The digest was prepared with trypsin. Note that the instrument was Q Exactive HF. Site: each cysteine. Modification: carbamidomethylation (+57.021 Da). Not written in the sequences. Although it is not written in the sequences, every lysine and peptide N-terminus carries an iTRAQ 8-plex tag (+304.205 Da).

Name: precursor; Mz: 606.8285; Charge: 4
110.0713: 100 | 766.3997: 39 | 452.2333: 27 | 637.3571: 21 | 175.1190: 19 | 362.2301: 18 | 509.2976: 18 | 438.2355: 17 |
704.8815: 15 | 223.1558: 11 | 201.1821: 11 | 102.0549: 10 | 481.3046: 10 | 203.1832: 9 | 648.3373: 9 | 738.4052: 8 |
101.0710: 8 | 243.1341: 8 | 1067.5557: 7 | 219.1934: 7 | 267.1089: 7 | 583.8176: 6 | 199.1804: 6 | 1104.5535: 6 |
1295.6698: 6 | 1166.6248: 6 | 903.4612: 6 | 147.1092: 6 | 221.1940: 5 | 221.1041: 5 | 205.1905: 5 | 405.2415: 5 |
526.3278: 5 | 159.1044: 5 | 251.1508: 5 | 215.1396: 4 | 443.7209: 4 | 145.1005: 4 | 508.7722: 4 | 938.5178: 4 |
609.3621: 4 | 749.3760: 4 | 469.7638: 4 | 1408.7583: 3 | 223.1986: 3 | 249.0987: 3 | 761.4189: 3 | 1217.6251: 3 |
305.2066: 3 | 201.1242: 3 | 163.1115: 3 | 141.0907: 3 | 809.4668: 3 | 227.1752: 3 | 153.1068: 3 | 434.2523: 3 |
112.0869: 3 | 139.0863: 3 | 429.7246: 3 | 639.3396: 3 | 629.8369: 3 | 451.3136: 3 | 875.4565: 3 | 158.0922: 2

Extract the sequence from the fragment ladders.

For precursor m/z 606.8285 and charge 4+: neutral mass 2423.285 Da.

y series, read from the C-terminus, beginning at water plus a proton (19.018):
y1 175.1190: +156.1012 = R
y(n) 809.4668: +634.3478 = a gap, not read here
y(n) 938.5178: +129.0510 = E
y(n) 1067.5557: +129.0379 = E
y(n) 1166.6248: +99.0691 = V
y(n) 1295.6698: +129.0450 = E
y(n) 1408.7583: +113.0885 = L/I
The last y ion falls 1015.53 short of MH+, which corresponds to a gap, not read here

b ions, from the N-terminus, starting at a proton (1.007):
b1 362.2301: +361.2228 = G with the terminal +304.21
b2 509.2976: +147.0675 = F
b3 637.3571: +128.0595 = Q
b4 766.3997: +129.0426 = E
b5 903.4612: +137.0615 = H

Between the cleavages of b 903.4612 and y 1408.7583, by the precursor mass: 113.08 = L/I

What the steps support is GFQEHLLEVEE<gap 634.3478>R; they leave the rest open. L stands for leucine or isoleucine, which have the same mass.

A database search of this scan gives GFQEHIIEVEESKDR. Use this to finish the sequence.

- SK(+304.21)D: calculated 634.359, observed 634.3478
Peptide mass: 2423.291 Da (calculated).

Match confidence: confident, 99%
Fragment annotation:
- 110.0713: Imm-H
- 766.3997: b4+
- 452.2333: b5++
- 637.3571: b3+
- 175.1190: y1+
- 362.2301: b1+
- 509.2976: b2+
- 704.8815: y9++
- 223.1558: int HI-CO
- 102.0549: Imm-E
- 481.3046: a2+
- 648.3373: y8++
- 738.4052: a4+
- 101.0710: Imm-Q
- 243.1341: int IE
- 1067.5557: y6+
- 267.1089: int EH
- 583.8176: y7++
- 199.1804: int II-CO
- 1295.6698: y8+
- 1166.6248: y7+
- 903.4612: b5+
- 405.2415: y4++
- 251.1508: int HI
- 215.1396: int IE-CO
- 443.7209: b5-NH3++
- 508.7722: b6++
- 938.5178: y5+
- 609.3621: a3+
- 749.3760: b4-NH3+
- 469.7638: y5++
- 1408.7583: y9+
- 249.0987: int EH-H2O
- 761.4189: y10++
- 809.4668: y4+
- 227.1752: int II
- 112.0869: Imm-R-NH3
- 639.3396: y13+++
- 629.8369: b8++
- 158.0922: y1-NH3+